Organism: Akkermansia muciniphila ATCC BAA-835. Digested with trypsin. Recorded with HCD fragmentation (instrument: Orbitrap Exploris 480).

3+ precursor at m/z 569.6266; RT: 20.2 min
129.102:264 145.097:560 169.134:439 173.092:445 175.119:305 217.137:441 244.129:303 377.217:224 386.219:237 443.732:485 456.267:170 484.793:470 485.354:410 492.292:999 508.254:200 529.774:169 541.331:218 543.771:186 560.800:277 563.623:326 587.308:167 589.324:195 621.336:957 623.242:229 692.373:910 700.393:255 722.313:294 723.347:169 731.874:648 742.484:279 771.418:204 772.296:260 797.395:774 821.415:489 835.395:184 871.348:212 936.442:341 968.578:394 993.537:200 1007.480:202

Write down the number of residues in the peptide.
15 residues.

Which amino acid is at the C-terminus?
That is arginine (R).

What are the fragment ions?
175.119: y(1)
492.292: y(4)
621.336: y(5)
692.373: y(6)
821.415: y(7)
936.442: y(8)
1007.480: y(9)
731.874: y(13) 2+
797.395: y(14) 2+
700.393: b(6)
386.219: b(7) 2+
443.732: b(8) 2+
508.254: b(9) 2+
543.771: b(10) 2+
377.217: b(7)-H2O 2+
217.137: a(2)
563.623: p-H2O 3+
456.267: internal-NRGK

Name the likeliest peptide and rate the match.
LMNRGKADEAEGLFR (99%)

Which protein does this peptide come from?
Ancillary SecYEG translocon subunit/Cell division coordinator CpoB TPR domain-containing protein (Amuc_1056, B2UQZ7), residues 155 to 169.